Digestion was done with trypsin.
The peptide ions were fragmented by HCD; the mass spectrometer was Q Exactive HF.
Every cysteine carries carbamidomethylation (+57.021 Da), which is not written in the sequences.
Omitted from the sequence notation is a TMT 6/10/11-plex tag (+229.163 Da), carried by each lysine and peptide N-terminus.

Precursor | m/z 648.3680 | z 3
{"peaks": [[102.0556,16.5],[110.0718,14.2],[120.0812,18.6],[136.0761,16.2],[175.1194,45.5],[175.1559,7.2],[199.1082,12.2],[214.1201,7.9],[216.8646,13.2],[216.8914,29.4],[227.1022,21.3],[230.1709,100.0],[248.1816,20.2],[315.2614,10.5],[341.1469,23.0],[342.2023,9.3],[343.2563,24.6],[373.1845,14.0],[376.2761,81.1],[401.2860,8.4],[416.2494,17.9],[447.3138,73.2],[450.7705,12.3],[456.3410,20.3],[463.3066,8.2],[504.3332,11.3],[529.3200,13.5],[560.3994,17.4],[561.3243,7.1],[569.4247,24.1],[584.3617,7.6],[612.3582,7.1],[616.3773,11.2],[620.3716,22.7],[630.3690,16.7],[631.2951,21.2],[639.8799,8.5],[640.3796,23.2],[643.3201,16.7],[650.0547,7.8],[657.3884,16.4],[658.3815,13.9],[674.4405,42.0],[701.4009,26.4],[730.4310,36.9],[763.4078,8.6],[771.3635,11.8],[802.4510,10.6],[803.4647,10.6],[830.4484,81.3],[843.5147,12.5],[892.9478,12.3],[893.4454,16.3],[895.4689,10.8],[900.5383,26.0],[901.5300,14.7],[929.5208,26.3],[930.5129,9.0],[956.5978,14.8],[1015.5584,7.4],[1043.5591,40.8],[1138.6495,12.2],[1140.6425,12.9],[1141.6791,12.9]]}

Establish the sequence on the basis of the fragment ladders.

The precursor has m/z 648.3680 and charge 3+, which gives a neutral mass of 1942.082 Da.

y-ion series, C-terminus onward, starting at 19.018 (water plus a proton):
y1 376.2761: +357.2583 = K(+229.16)
y2 447.3138: +71.0377 = A
y3 560.3994: +113.0856 = L/I
y4 674.4405: +114.0411 = N
y6 900.5383: +226.0978 = a gap (could be E + P, in either order)
Gap between the last y ion and the whole peptide (MH+): 1042.55 = a gap that this step does not resolve

The b ions, taken from the N-terminus, build up from a proton (1.007):
b? 529.3200: +528.3127 = a gap (could be L/I + W, after taking off the terminal +229.16, in either order)
b? 630.3690: +101.0490 = T
b? 701.4009: +71.0319 = A
b? 830.4484: +129.0475 = E
b? 929.5208: +99.0724 = V
b? 1043.5591: +114.0383 = N

Together the steps give (528.3127 Da)TAEVN(226.0978 Da)NLAK, with each open stretch written as its mass. L = Leu or Ile.

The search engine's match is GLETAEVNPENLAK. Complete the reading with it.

528.3127 Da is [TMT6plex]-GLE, whose residues add up to 528.311.
226.0978 Da is PE, whose residues add up to 226.095.
The whole peptide comes to 1942.078 Da, against 1942.082 measured.

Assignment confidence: 99%
Peak identities:
102.0556	imm. E
230.1709	intact tag
341.1469	int NPE
376.2761	y1
447.3138	y2
450.7705	y6 2+
529.3200	b3
560.3994	y3
612.3582	b4-H2O
630.3690	b4
674.4405	y4
701.4009	b5
763.4078	y12-H2O 2+
802.4510	a6
830.4484	b6
900.5383	y6
929.5208	b7
1015.5584	a8
1043.5591	b8